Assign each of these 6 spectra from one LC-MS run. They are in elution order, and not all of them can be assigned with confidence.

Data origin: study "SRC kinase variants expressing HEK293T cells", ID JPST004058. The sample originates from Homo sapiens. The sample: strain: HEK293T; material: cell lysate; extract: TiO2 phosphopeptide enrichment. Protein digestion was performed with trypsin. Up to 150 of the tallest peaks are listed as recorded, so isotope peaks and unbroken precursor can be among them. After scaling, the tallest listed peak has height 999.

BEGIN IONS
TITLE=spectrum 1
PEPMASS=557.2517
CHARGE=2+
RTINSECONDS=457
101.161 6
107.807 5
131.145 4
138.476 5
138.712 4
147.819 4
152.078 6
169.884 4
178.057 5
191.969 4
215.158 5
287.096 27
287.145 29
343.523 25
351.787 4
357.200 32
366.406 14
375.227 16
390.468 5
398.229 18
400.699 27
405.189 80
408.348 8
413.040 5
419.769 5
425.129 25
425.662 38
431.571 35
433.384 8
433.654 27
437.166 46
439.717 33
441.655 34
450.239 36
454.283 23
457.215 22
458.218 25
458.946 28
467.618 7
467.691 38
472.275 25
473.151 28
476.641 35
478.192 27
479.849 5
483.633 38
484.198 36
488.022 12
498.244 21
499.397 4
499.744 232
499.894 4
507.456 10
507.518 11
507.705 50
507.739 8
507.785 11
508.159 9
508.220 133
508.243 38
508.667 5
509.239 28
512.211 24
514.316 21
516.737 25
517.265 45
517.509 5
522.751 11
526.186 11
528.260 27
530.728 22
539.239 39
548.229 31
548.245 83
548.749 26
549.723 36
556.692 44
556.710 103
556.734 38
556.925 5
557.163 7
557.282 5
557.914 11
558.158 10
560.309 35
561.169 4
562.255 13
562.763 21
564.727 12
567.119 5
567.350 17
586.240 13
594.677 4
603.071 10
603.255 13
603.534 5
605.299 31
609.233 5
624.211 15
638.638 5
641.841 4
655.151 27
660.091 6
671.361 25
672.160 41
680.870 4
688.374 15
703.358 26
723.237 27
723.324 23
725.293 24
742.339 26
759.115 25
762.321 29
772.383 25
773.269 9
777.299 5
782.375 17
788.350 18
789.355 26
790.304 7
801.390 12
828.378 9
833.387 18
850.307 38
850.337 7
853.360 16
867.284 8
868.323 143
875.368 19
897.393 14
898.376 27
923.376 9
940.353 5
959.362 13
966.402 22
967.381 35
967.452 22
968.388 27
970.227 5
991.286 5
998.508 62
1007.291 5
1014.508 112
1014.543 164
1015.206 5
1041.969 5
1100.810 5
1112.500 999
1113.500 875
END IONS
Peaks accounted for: 375.227 -> y3+ +EVK, 472.275 -> y4+ +P, 703.358 -> y7+ +GSS, 868.323 -> b8+, 967.381 -> b9+ +V, 484.198 -> b9++, 772.383 -> y8-H2O+, 457.215 -> b5-H3PO4+, 624.211 -> b6-H2O+, 850.307 -> b8-H2O+, 425.662 -> b8-H2O++, 548.245 -> prec-H2O++, 548.749 -> prec-H2O++ iso1, 968.388 -> b9+ iso1
Leading candidate: S(+79.97)RSGSSPEVK
Chance of being right: 35%
Other possibilities: SRS(+79.97)GSSPEVK, probability 30%; SRSGSS(+79.97)PEVK, probability 15%; SRSGS(+79.97)SPEVK, probability 10%

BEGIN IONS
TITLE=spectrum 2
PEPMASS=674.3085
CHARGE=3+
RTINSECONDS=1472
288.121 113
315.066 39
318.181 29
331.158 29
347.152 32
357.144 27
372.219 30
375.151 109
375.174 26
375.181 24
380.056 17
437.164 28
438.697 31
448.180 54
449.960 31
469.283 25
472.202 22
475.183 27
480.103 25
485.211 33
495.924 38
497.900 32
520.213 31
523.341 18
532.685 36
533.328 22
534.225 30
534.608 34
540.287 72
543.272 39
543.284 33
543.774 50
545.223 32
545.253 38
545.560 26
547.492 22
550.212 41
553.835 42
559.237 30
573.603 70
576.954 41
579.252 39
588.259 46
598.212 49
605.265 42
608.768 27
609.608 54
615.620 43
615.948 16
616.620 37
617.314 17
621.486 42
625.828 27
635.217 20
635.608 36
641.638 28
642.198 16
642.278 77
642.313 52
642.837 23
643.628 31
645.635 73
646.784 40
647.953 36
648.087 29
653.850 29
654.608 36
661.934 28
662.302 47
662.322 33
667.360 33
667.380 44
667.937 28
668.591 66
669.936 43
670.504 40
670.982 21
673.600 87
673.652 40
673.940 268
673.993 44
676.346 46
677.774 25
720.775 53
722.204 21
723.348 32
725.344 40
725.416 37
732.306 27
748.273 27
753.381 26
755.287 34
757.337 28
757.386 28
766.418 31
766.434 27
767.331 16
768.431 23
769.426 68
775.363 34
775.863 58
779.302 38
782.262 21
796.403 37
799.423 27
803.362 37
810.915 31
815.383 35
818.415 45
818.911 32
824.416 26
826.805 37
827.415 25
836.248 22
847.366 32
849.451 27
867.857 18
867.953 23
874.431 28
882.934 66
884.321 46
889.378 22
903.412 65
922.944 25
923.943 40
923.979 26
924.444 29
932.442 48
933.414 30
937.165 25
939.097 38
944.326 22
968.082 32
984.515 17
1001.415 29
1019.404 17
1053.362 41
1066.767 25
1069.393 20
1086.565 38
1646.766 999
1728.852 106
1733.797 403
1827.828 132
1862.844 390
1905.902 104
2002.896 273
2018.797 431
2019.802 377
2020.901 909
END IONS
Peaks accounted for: 667.380 -> y6+, 768.431 -> y7+ +T, 984.515 -> y9+ +SE, 543.272 -> y10++ +T, 775.363 -> y14++, 1646.766 -> y15+ +P, 1733.797 -> y16+ +S, 1862.844 -> y17+ +E, 288.121 -> b3+ +SAE, 375.151 -> b4+ +S, 472.202 -> b5+ +P, 815.383 -> y15-NH3++, 818.415 -> y16-H3PO4++, 882.934 -> y17-H3PO4++, 357.144 -> b4-H2O+, 642.278 -> b7-H3PO4+, 1019.404 -> b10-H2O+, 2020.901 -> prec+, 543.774 -> y10++ iso1, 775.863 -> y14++ iso1, 818.911 -> y16-H3PO4++ iso1
Leading candidate: SAESPTS(+79.97)PVTSETGSTFKK
Chance of being right: 25%
Other possibilities: SAESPTSPVTS(+79.97)ETGSTFKK, probability 20%; SAESPTSPVTSET(+79.97)GSTFKK, probability 20%; SAESPTSPVT(+79.97)SETGSTFKK, probability 10%; another sequence or form, probability 25%

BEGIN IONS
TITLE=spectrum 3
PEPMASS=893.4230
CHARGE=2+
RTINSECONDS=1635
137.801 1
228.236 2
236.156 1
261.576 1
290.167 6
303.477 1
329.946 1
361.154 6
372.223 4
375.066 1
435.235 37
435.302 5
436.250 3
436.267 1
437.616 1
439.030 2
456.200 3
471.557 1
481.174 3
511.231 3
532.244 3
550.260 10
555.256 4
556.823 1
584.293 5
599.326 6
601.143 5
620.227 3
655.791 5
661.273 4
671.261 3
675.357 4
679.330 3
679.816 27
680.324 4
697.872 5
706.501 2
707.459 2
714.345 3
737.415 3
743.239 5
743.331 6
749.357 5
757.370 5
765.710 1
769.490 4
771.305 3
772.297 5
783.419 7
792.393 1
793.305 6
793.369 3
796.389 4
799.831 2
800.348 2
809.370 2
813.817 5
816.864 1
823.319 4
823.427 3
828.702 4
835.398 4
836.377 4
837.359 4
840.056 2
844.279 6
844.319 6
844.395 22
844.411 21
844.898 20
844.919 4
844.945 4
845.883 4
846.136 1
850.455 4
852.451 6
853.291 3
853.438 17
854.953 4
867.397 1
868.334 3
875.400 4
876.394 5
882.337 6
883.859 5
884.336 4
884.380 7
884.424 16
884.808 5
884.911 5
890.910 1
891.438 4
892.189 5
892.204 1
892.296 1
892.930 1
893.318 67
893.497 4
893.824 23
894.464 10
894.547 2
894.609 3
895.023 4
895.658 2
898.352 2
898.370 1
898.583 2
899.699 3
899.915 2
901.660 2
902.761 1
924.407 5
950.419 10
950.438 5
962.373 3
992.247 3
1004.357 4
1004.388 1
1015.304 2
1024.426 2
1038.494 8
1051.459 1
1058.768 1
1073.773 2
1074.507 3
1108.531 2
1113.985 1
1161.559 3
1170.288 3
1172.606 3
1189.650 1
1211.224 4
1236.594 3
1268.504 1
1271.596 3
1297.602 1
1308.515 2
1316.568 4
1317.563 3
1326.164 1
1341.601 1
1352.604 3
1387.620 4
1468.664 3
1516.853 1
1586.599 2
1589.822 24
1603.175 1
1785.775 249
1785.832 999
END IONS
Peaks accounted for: 435.235 -> y3+ +PYR, 550.260 -> y4+ +D, 749.357 -> y6+ +AQ, 679.816 -> y10++, 924.407 -> b7+, 1108.531 -> b9+ +LA, 1236.594 -> b10+ +Q, 532.244 -> y4-H2O+, 1341.601 -> y10-NH3+, 884.424 -> prec-H2O++, 884.911 -> prec-NH3++, 1785.832 -> prec+, 680.324 -> y10++ iso1
Leading candidate: LAQDPY(+79.97)RLAQDPYR
Chance of being right: 60%
Other possibilities: another sequence or form, probability 40%

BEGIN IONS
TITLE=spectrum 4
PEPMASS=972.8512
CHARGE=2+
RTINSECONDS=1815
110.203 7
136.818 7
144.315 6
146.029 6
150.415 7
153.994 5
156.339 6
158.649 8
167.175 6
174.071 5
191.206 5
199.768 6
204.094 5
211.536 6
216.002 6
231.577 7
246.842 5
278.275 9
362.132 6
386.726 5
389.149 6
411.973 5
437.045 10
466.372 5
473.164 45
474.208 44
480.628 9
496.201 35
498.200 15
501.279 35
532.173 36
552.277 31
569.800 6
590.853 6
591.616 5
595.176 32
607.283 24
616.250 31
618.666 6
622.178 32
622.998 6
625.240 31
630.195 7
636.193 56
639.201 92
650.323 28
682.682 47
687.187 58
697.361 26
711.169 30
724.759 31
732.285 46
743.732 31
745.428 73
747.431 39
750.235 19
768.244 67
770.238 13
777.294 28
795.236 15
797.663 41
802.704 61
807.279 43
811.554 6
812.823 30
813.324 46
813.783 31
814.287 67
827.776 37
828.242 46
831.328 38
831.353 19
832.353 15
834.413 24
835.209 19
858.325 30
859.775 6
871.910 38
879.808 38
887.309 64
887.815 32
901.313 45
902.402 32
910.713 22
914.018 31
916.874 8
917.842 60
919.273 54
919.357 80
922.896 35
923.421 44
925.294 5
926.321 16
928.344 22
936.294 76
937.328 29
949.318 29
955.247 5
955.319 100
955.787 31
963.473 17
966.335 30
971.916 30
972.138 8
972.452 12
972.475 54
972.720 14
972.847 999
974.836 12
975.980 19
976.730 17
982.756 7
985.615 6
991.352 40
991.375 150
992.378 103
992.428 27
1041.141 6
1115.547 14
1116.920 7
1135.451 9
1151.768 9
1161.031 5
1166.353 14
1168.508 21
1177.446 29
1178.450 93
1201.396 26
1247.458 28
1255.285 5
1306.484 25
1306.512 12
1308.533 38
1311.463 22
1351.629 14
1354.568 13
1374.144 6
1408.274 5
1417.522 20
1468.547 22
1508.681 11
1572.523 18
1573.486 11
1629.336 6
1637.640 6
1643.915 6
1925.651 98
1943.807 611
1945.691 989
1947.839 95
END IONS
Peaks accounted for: 501.279 -> y4+, 831.328 -> y6+ +SY(+79.97), 991.375 -> y7+ +C(+57.02), 1177.446 -> y8+ +W, 1306.484 -> y9+ +E, 813.783 -> y11++ +C(+57.02)C(+57.02), 887.309 -> y12++ +F, 639.201 -> b5+, 768.244 -> b6+ +E, 1201.396 -> b9+ +WC(+57.02)S, 813.324 -> y6-H2O+, 724.759 -> y10-H2O++, 622.178 -> b5-NH3+, 750.235 -> b6-H2O+, 936.294 -> b7-H2O+, 972.847 -> prec++, 887.815 -> y12++ iso1, 992.378 -> y7+ iso1
Leading candidate: GNFC(+57.02)C(+57.02)EWC(+57.02)SY(+79.97)QTPR
Chance of being right: 85%
Other possibilities: GNFC(+57.02)C(+57.02)EWC(+57.02)S(+79.97)YQTPR, probability 10%; GNFC(+57.02)C(+57.02)EWC(+57.02)SYQT(+79.97)PR, probability 5%
Modifications: carbamidomethylation on C4, carbamidomethylation on C5, carbamidomethylation on C8 and phosphorylation on Y10 | Formula: C78H110N23O28PS3 | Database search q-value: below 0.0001

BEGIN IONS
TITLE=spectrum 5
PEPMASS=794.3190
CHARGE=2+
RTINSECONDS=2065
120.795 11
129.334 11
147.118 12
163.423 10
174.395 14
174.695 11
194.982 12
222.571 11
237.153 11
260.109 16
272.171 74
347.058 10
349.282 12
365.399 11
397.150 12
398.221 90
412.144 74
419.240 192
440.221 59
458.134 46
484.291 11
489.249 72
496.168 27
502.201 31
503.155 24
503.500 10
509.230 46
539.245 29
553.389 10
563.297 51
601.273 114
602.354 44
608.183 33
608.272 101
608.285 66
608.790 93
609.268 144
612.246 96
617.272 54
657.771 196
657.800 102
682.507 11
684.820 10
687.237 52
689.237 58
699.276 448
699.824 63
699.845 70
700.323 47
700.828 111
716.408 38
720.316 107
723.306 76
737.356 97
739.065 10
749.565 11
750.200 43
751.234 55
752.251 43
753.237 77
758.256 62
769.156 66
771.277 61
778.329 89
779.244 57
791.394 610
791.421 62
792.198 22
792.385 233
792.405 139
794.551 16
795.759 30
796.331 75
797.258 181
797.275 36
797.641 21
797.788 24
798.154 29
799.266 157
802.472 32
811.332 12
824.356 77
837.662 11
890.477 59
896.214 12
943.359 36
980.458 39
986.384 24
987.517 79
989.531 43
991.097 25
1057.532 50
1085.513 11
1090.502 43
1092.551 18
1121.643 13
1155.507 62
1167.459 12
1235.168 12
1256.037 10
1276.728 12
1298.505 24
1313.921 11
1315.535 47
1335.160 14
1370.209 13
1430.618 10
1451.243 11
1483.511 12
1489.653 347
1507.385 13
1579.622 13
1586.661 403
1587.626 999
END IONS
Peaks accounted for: 272.171 -> y2+ +PR, 419.240 -> y3+ +F, 563.297 -> y5+ +GS, 791.394 -> y7+ +PM, 890.477 -> y8+ +V, 987.517 -> y9+ +P, 657.771 -> y11++ +C(+57.02)S(+79.97), 797.258 -> b7+, 489.249 -> y4-NH3+, 608.790 -> y11-H3PO4++, 503.155 -> b5-H3PO4+, 699.276 -> b7-H3PO4+, 779.244 -> b7-H2O+, 796.331 -> b8-H3PO4+, 1315.535 -> b13-H3PO4+
Leading candidate: SGEC(+57.02)S(+79.97)PVPMGSFPR
Chance of being right: 99%
Modifications: carbamidomethylation on C4 and phosphorylation on S5 | Formula: C63H99N18O24PS2

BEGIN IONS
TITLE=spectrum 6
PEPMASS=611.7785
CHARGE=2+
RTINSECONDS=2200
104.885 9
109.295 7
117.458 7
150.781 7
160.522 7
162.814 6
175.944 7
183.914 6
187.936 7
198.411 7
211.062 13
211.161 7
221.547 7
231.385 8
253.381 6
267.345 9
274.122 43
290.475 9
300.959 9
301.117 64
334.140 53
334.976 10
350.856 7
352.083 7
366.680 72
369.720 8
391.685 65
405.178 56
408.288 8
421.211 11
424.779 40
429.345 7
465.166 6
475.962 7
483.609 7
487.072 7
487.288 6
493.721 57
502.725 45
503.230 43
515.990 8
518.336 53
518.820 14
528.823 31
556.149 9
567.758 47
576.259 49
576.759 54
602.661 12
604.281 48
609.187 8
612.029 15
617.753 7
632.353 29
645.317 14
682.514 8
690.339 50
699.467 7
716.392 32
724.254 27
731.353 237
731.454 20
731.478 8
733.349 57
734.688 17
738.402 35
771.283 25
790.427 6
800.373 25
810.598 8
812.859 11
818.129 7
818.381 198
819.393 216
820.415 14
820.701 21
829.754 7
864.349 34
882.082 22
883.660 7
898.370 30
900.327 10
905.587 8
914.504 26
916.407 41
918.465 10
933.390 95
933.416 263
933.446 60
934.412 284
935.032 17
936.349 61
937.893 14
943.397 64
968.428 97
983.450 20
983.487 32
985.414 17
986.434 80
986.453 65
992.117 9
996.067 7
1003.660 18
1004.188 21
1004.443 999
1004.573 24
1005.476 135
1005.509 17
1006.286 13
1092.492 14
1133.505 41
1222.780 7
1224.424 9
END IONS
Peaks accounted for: 731.353 -> y5+, 818.381 -> y6+ +S, 933.416 -> y7+ +D, 1004.443 -> y8+ +A, 502.725 -> y8++, 576.259 -> y9++ +F, 405.178 -> b4+, 800.373 -> y6-H2O+, 986.434 -> y8-H2O+, 493.721 -> y8-H2O++, 1133.505 -> y9-H2O+, 334.140 -> internal FAD, 503.230 -> y8++ iso1, 576.759 -> y9++ iso1, 934.412 -> y7+ iso1
Leading candidate: AFADSSY(+79.97)LLR
Chance of being right: 99%
Modifications: phosphorylation on Y7 | Formula: C52H80N13O19P